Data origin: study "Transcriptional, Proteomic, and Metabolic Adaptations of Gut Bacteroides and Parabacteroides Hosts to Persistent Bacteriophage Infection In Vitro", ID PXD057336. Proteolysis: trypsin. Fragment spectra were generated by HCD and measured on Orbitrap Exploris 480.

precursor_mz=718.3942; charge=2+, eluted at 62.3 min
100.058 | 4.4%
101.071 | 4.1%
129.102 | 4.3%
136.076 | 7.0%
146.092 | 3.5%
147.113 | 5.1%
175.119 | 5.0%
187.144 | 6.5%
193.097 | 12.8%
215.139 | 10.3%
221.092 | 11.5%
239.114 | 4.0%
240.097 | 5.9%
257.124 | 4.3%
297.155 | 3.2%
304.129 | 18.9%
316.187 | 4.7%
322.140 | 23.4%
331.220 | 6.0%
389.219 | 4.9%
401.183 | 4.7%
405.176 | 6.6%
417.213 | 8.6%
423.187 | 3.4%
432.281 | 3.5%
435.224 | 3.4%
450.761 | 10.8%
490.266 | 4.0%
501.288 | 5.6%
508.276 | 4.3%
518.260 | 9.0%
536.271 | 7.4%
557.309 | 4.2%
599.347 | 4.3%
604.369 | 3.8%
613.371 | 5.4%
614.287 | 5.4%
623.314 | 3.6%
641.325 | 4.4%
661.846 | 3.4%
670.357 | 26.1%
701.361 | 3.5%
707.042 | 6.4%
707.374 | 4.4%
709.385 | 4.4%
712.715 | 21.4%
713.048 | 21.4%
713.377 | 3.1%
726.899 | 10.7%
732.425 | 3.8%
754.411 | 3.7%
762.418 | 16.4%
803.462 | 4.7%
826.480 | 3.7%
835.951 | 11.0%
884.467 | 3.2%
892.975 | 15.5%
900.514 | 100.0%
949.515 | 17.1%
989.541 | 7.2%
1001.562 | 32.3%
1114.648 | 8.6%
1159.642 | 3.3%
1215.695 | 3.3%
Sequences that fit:
1. GYTLTPAQTATALK	very high
Mods: none | Precursor mass error: +1.4 ppm | Bond coverage: 9 of 13 | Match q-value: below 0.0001 | Species: Bacteroides intestinalis
Peak labels: y9 = 900.514 | y10 = 1001.562 | b3 = 322.140 | b3-H2O = 304.129 | a2 = 193.097 | b2 = 221.092 | y9²⁺ = 450.761 | internal TL = 215.139 | b5-H2O = 518.260 | b4-H2O = 417.213 | y11 = 1114.648 | b5 = 536.271 | immonium Y = 136.076 | internal TL-CO = 187.144 | y10²⁺ = 501.288 | y1 = 147.113 | internal TLT = 316.187 | y8 = 803.462 | precursor-H2O²⁺ = 709.385 | a5 = 508.276 | y1-H2O = 129.102 | y12-H2O²⁺ = 599.347 | immonium Q = 101.071 | y7 = 732.425 | y6 = 604.369 | y4 = 432.281 | b4 = 435.224 | y12 = 1215.695 | internal PAQ = 297.155